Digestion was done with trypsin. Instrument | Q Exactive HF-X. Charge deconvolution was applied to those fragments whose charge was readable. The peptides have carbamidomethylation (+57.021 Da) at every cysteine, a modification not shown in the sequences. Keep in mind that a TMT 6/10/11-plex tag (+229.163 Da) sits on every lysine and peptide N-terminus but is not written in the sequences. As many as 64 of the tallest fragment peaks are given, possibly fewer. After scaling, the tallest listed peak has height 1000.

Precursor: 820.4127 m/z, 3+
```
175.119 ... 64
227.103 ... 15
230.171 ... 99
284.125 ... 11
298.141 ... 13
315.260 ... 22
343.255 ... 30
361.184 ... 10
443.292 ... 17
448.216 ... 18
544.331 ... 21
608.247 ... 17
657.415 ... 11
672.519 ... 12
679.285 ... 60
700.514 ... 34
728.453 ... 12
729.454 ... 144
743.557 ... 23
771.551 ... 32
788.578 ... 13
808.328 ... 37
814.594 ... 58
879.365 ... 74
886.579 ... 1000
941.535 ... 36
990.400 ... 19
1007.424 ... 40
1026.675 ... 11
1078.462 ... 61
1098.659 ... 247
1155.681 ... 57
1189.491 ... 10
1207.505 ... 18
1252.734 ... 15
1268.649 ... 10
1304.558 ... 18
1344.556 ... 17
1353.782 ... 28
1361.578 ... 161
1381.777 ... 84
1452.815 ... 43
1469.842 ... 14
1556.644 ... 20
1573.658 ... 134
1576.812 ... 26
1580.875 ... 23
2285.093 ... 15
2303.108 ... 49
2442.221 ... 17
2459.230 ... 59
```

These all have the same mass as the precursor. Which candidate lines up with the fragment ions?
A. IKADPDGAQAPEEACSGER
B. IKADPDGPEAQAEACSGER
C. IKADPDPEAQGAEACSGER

(B)
Compare the matched b and y ions: 16 for A, 23 for B and 16 for C.

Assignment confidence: very high, 99%
What each peak is: 175.119 is y1 | 227.103 is internal-PE | 230.171 is whole tag | 284.125 is internal-ADP | 298.141 is internal-PEA | 315.260 is a1 | 343.255 is b1 | 361.184 is y3 | 448.216 is y4 | 544.331 is internal-KAD | 608.247 is y5 | 672.519 is a2 | 679.285 is y6 | 700.514 is b2 | 743.557 is a3 | 771.551 is b3 | 808.328 is y7 | 879.365 is y8 | 886.579 is b4 | 990.400 is y9-NH3 | 1007.424 is y9 | 1078.462 is y10 | 1098.659 is b6 | 1155.681 is b7 | 1189.491 is y11-H2O | 1207.505 is y11 | 1252.734 is b8 | 1304.558 is y12 | 1344.556 is y13-NH3 | 1353.782 is a9 | 1361.578 is y13 | 1381.777 is b9 | 1452.815 is b10 | 1556.644 is y15-NH3 | 1573.658 is y15 | 1580.875 is b11 | 2459.230 is p